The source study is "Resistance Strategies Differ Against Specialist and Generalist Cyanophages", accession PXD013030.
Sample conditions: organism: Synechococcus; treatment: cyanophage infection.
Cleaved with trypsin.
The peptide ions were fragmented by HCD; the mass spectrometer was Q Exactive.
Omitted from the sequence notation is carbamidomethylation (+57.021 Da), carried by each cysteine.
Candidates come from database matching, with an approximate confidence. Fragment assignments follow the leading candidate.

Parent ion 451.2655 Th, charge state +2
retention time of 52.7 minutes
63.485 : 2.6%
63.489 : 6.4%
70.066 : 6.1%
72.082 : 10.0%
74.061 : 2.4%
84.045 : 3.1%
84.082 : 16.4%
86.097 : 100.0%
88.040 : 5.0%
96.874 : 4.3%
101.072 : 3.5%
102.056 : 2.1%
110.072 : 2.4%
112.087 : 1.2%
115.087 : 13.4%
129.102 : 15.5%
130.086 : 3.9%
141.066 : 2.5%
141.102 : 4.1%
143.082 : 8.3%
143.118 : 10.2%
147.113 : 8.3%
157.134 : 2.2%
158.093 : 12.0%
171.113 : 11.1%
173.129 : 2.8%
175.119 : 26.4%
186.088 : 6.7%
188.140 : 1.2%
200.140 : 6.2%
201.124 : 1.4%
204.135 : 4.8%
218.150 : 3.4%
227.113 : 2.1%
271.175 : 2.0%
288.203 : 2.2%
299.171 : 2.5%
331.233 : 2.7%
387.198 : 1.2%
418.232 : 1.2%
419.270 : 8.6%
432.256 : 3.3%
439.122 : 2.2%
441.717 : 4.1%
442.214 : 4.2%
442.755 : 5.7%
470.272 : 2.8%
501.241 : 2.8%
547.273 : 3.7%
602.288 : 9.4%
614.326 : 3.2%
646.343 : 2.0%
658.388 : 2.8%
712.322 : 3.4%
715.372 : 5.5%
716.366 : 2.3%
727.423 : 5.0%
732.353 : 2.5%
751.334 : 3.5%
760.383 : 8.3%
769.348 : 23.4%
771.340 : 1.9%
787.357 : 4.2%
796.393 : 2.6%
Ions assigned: imm(E-18) (84.045) | imm(L/I) (86.097) | imm(Q) (101.072) | imm(E) (102.056) | imm(R-17) (112.087) | y(1)-17 (158.093) | y(1) (175.119) | b(2)-17 (227.113) | y(2)-17 (271.175) | y(2) (288.203) | prec-17^2 (442.755) | b(4) (501.241) | b(5) (614.326) | y(5) (658.388)
Assignment: SRQELLR (0.95)
Formula: C37H68N14O12; Theoretical neutral mass: 900.5141 Da; Precursor mass error: +2.6 ppm; Explained intensity: 38%; Bonds covered: 4 of 6; Stretches of unproven order: S1-R2, Q3-E4